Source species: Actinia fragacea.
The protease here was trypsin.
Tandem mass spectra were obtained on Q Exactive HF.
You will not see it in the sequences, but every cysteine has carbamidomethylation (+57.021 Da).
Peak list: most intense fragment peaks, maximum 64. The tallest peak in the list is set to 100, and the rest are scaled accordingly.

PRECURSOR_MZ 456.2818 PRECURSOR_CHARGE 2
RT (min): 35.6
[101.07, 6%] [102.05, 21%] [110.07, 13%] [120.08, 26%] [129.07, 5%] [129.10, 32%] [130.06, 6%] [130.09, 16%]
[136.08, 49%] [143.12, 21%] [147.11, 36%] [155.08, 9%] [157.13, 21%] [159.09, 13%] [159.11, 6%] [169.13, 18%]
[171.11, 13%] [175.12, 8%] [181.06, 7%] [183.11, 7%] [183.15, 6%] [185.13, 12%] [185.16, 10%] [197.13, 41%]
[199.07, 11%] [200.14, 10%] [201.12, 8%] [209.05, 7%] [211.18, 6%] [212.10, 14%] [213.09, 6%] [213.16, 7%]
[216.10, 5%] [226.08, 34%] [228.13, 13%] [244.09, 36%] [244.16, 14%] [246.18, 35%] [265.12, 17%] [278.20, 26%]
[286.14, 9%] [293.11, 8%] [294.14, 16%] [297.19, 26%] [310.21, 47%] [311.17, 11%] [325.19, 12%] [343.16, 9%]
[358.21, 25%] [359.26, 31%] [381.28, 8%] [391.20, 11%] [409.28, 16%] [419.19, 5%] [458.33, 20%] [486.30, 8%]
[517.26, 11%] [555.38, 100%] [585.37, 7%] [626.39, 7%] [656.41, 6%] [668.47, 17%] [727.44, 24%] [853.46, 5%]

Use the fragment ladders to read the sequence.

The uncharged mass of the precursor at m/z 456.2818 (2+) is 910.549 Da.

y series, C-terminal residue first, counted from water plus a proton (19.018):
y1 147.11: +128.09 = K
y2 246.18: +99.07 = V
y3 359.26: +113.08 = L/I
y4 458.33: +99.07 = V
y5 555.38: +97.05 = P
y6 668.47: +113.09 = L/I
From the end of the y ladder to the whole peptide (MH+): 243.09 = possibly D + Q, or E + N, or G + W

Combined: {243.09}LPVLVK. These steps give only the mass of each gap. Mass does not tell L from I, so L stands for either.

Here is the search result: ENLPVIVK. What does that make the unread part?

243.09 Da is EN, whose residues add up to 243.086.
Its calculated mass is 910.549 Da, and the precursor gives 910.549.

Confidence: 99%
Ions assigned: a1 = 102.05, y1-H2O = 129.10, y1-NH3 = 130.09, y1 = 147.11, a2 = 216.10, b2-H2O = 226.08, b2 = 244.09, y2 = 246.18, y5(2+) = 278.20, LPV internal = 310.21, NLP internal = 325.19, y3 = 359.26, PVIV internal = 409.28, y4 = 458.33, y5 = 555.38, y6 = 668.47